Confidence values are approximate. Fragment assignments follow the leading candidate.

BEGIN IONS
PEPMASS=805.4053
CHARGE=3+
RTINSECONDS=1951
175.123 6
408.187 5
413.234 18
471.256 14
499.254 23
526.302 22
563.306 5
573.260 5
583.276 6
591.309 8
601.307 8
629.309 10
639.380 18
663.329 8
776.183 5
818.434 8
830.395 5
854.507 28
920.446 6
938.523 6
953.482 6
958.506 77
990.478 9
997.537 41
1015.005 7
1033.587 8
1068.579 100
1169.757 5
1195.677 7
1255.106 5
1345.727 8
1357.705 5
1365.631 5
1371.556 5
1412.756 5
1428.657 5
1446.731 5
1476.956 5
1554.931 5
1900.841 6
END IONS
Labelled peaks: y1 at 175.123, y3 at 413.234, a5 at 471.256, b5 at 499.254, y4 at 526.302, b6-NH3 at 583.276, y5 at 639.380, y7 at 854.507, y18²⁺ at 958.506, y8 at 997.537, y19²⁺ at 1015.005, y9 at 1068.579
Possible peptides:
* VGDNITGGDIFGTVAE[Methyl]NTLITHR 0.40
* something unlisted 0.60
Precursor neutral mass: 2413.194 Da

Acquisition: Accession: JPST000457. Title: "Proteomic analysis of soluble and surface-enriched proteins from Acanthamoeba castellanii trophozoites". The sample: organism: Acanthamoeba castellanii; material: trophozoite cells; method: SDS-PAGE gel bands, nanoESI LC-MS/MS. Protease used: trypsin.